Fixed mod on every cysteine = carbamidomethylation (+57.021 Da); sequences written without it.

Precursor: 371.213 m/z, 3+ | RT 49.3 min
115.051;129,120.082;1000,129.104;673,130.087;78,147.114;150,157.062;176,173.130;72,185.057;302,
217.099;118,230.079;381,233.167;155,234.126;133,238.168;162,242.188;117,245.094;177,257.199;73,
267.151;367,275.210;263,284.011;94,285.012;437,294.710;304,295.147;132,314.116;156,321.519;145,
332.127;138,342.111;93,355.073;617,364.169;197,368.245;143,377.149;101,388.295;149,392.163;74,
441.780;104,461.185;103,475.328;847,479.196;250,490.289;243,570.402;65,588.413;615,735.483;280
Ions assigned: y1 +K (147.114); y2 +K (275.210); y3 +L (388.295); y4 +S (475.328); y4(2+) (238.168); y5 +L (588.413); y5(2+) (294.710); y6 +F (735.483); y6(2+) (368.245); y7(2+) +F (441.780); b2 +N[+0.9840]N (230.079); b3 +F (377.149); y1-H2O (129.104); y1-NH3 (130.087); y2-H2O (257.199); y5-H2O (570.402); y8-NH3(2+) (490.289); int. LK (242.188); int. FF-CO (267.151); int. FF (295.147); imm. F (120.082)
Candidates, best first:
  N[+0.9840]NFFLSLKK (tentative, 50%)
  NN[+0.9840]FFLSLKK (tentative, 50%)
Too few site-determining ions to place the modification firmly.
From protein: Alpha-N-acetylneuraminate alpha-2,8-sialyltransferase ST8SIA3 (ST8SIA3, O43173); Measured neutral mass: 1110.617 Da

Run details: Sample organism: Homo sapiens. The protease here was trypsin. The data were collected using HCD fragmentation.